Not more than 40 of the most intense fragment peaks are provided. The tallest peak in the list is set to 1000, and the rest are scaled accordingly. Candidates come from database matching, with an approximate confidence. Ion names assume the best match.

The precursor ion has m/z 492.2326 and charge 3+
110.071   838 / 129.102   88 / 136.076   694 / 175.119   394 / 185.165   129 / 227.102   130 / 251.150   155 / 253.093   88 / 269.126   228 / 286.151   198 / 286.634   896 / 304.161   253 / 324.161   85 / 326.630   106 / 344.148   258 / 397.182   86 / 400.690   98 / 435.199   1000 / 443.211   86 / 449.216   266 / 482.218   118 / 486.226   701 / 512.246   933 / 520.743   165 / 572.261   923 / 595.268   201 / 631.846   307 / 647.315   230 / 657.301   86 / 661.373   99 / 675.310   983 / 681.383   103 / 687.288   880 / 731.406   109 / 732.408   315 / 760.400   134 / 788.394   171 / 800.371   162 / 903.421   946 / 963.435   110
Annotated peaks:
- 175.119: y1 +R
- 304.161: y2 +E
- 435.199: y3 +M
- 572.261: y4 +H
- 286.634: y4++
- 687.288: y5 +D
- 344.148: y5++
- 800.371: y6 +L
- 400.690: y6++
- 963.435: y7 +Y
- 482.218: y7++
- 595.268: y9++ +PE
- 397.182: y9+++
- 449.216: y10+++ +R
- 286.151: b2 +ER
- 512.246: b4 +PE
- 675.310: b5 +Y
- 788.394: b6 +L
- 903.421: b7 +D
- 520.743: b8++ +H
- 269.126: b2-NH3
- 657.301: b5-H2O
- 443.211: b7-H2O++
- 647.315: a5
- 760.400: a6
- 486.226: p-H2O+++
- 227.102: PE internal
- 253.093: DH internal
- 110.071: immonium H
- 136.076: immonium Y
Candidate: ERPEYLDHMER (99%)
Mods: none
Calculated mass: 1473.6671 Da
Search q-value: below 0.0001
Protein: Protein translocase subunit SecA (secA, B2UPV6)
Organism: Akkermansia muciniphila
Stretches of unproven order: P3-E4

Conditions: Origin (species): Akkermansia muciniphila ATCC BAA-835. Recorded for this sample: strain: MucT (ATCC BAA-835); material: cells; medium: basal medium; treatment: vehicle control; time: 12 h. Digest: trypsin. Setup: Orbitrap Exploris 480, HCD.